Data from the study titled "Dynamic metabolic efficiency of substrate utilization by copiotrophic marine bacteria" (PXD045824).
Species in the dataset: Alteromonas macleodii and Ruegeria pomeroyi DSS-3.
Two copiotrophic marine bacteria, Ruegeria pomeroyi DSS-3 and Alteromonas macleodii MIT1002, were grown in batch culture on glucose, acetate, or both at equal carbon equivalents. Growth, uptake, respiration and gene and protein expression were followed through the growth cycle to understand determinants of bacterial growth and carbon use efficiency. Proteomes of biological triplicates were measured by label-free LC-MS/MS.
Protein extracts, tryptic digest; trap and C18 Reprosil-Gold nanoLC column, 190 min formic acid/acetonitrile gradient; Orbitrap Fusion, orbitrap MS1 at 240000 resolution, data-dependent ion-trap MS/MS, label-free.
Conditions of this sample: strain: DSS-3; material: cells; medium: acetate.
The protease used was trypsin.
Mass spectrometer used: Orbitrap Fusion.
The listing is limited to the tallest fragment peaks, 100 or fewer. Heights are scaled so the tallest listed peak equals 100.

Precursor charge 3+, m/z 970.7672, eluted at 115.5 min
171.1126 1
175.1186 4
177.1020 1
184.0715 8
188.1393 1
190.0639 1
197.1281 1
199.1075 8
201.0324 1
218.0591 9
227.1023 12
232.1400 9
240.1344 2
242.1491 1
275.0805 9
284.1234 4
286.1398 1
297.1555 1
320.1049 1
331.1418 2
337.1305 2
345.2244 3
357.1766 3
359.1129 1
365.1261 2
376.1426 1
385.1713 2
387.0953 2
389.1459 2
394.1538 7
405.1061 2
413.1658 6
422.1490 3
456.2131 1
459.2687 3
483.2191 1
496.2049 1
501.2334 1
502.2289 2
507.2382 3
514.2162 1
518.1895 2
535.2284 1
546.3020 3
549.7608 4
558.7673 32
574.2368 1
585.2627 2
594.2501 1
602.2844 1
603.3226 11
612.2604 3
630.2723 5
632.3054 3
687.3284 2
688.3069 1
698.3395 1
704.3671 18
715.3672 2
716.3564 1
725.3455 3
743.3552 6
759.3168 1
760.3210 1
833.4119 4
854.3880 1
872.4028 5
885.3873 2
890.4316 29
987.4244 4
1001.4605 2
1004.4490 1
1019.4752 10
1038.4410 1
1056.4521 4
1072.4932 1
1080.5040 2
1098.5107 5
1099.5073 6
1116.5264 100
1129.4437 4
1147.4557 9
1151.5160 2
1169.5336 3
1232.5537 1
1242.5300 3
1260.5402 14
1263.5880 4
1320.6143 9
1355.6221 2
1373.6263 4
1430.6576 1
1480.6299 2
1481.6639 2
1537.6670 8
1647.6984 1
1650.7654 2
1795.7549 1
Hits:
1. AGLDGSEIEDC[Carbamidomethyl]IIGC[Carbamidomethyl]GFPEGETGSNIGR, very strong, 99%
PTMs: carbamidomethylation on C11 and carbamidomethylation on C15
Calculated monoisotopic mass: 2909.2808 Da
Mass error: -0.3 ppm
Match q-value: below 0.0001
Residues the ladder does not order: A1-L3, G5-S6
Interpreted peaks: 175.1186 = y1 | 232.1400 = y2 | 345.2244 = y3 | 459.2687 = y4 | 546.3020 = y5 | 603.3226 = y6 | 704.3671 = y7 | 833.4119 = y8 | 890.4316 = y9 | 1019.4752 = y10 | 1116.5264 = y11 | 558.7673 = y11++ | 1263.5880 = y12 | 632.3054 = y12++ | 1320.6143 = y13 | 1537.6670 = y15 | 1650.7654 = y16 | 242.1491 = b3 | 357.1766 = b4 | 501.2334 = b6 | 630.2723 = b7 | 743.3552 = b8 | 872.4028 = b9 | 987.4244 = b10 | 1147.4557 = b11 | 1260.5402 = b12 | 1373.6263 = b13 | 1430.6576 = b14 | 1647.6984 = b16 | 1001.4605 = y10-H2O | 1098.5107 = y11-H2O | 1099.5073 = y11-NH3 | 549.7608 = y11-H2O++ | 483.2191 = b6-H2O | 612.2604 = b7-H2O | 725.3455 = b8-H2O | 854.3880 = b9-H2O | 1129.4437 = b11-H2O | 1242.5300 = b12-H2O | 1355.6221 = b13-H2O | 171.1126 = int. GL | 190.0639 = int. GC[Carbamidomethyl]-CO | 199.1075 = int. PE-CO | 218.0591 = int. GC[Carbamidomethyl] | 227.1023 = int. PE | 275.0805 = int. GC[Carbamidomethyl]G | 284.1234 = int. PEG | 286.1398 = int. GLD | 331.1418 = int. IGC[Carbamidomethyl] | 365.1261 = int. C[Carbamidomethyl]GF | 387.0953 = int. EDC[Carbamidomethyl]-H2O | 389.1459 = int. DC[Carbamidomethyl]I | 405.1061 = int. EDC[Carbamidomethyl] | 413.1658 = int. PEGE | 422.1490 = int. GC[Carbamidomethyl]GF | 502.2289 = int. DC[Carbamidomethyl]II | 514.2162 = int. PEGET | 518.1895 = int. IEDC[Carbamidomethyl]